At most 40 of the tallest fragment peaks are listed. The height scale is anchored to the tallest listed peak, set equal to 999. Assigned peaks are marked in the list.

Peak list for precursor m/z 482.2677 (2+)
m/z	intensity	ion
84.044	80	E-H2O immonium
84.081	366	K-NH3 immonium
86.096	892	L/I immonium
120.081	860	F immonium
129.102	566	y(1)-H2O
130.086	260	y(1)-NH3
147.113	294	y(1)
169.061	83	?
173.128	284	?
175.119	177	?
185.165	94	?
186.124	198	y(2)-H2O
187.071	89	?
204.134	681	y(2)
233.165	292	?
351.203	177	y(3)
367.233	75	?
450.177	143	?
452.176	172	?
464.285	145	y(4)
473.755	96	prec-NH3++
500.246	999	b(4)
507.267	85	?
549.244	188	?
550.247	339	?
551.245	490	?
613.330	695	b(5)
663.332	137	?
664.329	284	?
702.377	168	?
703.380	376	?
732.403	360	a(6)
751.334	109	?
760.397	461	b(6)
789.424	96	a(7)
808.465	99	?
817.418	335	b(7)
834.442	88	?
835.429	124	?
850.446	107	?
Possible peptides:
- RVEDLFGK (99%)
Calculated mass: 962.5185 Da | Precursor mass error: +2.4 ppm | Intensity explained: 65% | Cleavages seen: 4 of 7 | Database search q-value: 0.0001 | Source protein: transaldolase (KIW84_042157, A0A9D5AMD5) | Position in protein: 383-390 | Measured neutral mass: 962.521 Da

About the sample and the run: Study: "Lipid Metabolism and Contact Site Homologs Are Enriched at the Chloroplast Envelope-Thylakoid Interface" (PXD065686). Taxon: Lathyrus oleraceus. Conditions of this sample: material: chloroplast membrane fraction; extract: sucrose gradient membrane fraction, in-gel tryptic digest. For digestion, trypsin was used. The measurements were made on Orbitrap Eclipse.